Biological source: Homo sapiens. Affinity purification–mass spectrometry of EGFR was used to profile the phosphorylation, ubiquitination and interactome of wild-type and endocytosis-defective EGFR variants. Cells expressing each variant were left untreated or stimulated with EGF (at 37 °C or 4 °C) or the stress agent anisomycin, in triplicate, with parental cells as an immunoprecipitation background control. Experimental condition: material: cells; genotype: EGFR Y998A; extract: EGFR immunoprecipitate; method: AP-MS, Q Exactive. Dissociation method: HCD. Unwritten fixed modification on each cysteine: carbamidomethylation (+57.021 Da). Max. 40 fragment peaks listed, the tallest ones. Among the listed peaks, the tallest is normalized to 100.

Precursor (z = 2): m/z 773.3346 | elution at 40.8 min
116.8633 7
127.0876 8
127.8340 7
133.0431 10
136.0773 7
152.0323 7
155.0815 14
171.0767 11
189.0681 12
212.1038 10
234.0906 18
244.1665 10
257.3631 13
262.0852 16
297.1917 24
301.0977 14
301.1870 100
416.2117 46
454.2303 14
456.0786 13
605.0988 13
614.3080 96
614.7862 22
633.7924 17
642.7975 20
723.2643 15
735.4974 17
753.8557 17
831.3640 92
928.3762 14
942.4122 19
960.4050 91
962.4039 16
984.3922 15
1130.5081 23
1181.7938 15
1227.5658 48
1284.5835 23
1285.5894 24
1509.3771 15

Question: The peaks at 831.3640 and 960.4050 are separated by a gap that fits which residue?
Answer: The residue matching the gap of 129.0410 is glutamate (E), residue mass 129.0426.

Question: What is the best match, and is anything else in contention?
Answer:
  CTGPGLEGCPTN[+0.9840]GPK: 0.99

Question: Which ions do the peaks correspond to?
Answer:
- 244.17: y2
- 301.19: y3
- 416.21: y4
- 614.31: y6
- 831.36: y8
- 960.41: y9
- 1130.51: y11
- 1227.57: y12
- 1284.58: y13
- 642.80: y13^2
- 262.09: b2
- 633.79: y13-H2O^2
- 301.10: b3-H2O
- 133.04: a1
- 234.09: a2
- 127.09: internal-GP-CO
- 155.08: internal-GP
- 212.10: internal-GPG
- 454.23: internal-PGLEG
- 1285.59: y13 isotope